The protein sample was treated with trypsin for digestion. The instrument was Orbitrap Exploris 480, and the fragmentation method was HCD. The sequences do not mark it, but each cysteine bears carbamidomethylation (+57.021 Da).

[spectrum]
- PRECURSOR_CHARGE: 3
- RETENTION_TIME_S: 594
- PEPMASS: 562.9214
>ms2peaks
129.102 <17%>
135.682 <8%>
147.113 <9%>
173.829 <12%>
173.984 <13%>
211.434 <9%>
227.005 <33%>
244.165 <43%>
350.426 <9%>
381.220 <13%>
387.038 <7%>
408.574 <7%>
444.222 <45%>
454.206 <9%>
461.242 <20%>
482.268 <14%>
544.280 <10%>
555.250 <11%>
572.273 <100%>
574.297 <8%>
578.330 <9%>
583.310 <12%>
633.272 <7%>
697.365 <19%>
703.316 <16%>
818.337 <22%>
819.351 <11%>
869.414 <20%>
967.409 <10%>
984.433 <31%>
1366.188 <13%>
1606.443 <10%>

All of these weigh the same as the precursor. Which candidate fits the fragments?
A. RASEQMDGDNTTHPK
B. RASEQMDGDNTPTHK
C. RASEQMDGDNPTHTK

Best fit: A

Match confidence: very strong, 99%
Fragment assignments: 147.113 y1 +K; 244.165 y2 +P; 381.220 y3 +H; 482.268 y4 +T; 583.310 y5 +T; 697.365 y6 +N; 869.414 y8 +GD; 984.433 y9 +D; 444.222 b4; 572.273 b5 +Q; 703.316 b6 +M; 818.337 b7 +D; 129.102 y1-18; 967.409 y9-17; 555.250 b5-17; 544.280 a5